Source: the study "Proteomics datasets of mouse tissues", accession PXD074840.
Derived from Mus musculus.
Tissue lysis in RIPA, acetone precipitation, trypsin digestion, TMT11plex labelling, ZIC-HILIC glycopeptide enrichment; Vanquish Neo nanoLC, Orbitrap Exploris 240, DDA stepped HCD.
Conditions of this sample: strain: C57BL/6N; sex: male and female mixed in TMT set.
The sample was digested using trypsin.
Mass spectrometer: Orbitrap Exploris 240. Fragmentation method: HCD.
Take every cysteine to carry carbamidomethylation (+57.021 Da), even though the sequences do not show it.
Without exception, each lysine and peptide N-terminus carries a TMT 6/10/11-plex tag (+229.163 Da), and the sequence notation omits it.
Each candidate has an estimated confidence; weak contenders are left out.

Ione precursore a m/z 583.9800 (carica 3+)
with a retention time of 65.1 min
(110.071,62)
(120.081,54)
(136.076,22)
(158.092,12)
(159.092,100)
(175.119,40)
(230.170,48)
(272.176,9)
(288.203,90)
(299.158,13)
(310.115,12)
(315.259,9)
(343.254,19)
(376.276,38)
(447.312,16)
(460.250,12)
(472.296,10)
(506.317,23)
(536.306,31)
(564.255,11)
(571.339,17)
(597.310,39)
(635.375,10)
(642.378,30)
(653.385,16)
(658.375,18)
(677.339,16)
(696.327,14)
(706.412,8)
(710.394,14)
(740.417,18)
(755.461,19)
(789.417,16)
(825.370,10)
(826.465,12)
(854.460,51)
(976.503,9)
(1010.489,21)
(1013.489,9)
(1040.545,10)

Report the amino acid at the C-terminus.
Arginine, R.

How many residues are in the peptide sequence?
A total of 12 residues.

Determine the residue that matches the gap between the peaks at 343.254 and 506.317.
The residue matching the gap of 163.063 is tyrosine (Y), residue mass 163.063.

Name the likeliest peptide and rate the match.
* LYFSNWLHGDIR | very high, 99%

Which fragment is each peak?
y1 175.12 | y2 288.20 | y4 460.25 | y5 597.31 | y5++ 299.16 | y6 710.39 | b1 343.25 | b2 506.32 | b3 653.39 | b4 740.42 | b5 854.46 | b6 1040.55 | y1-NH3 158.09 | b3-H2O 635.38 | a1 315.26 | a5 826.47 | int(HGD) 310.12 | immonium H 110.07 | immonium F 120.08 | immonium Y 136.08 | immonium W 159.09 | intact tag 230.17

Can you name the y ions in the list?
y1, y2, y4, y5 and y6.